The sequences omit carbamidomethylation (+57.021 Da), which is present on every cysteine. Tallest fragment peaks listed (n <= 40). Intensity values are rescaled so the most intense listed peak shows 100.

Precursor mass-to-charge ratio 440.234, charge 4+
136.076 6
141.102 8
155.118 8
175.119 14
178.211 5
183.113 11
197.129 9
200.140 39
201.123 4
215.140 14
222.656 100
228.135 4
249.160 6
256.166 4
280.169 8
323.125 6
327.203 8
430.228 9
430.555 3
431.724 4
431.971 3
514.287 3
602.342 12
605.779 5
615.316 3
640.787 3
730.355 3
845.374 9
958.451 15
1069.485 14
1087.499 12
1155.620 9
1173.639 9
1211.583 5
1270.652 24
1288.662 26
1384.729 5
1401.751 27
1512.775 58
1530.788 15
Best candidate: NIELDETLRDDLRR
Estimated probability: 0.99
Mods: none
Elemental formula: C72H124N24O27
From protein: Fanconi-associated nuclease (LOC113503894, A0A7E5WNC1)
Taxon: Trichoplusia ni
Precursor neutral mass: 1756.907 Da
Peak annotations: 175.119 (y1); 197.129 (int. TL-H2O); 200.140 (a2); 215.140 (int. TL); 222.656 (y3^2); 228.135 (b2); 280.169 (y4^2); 430.228 (y10^3); 514.287 (y8-NH3^2); 1155.620 (y9-H2O); 1173.639 (y9); 1270.652 (y10-H2O); 1288.662 (y10); 1384.729 (y11-NH3); 1401.751 (y11); 1512.775 (y12-H2O); 1530.788 (y12)

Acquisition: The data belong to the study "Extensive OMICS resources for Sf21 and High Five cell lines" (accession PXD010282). The study's record names Spodoptera frugiperda and Trichoplusia ni. Sample details: strain: High Five; material: cells; extract: tryptic peptides, high pH reversed-phase prefractionated; method: MaxQuant Andromeda peak list, HCD FTMS. The peptides result from digestion with trypsin. Peaks come from MaxQuant's processed lists, in which most multiply charged fragments are given as 1+.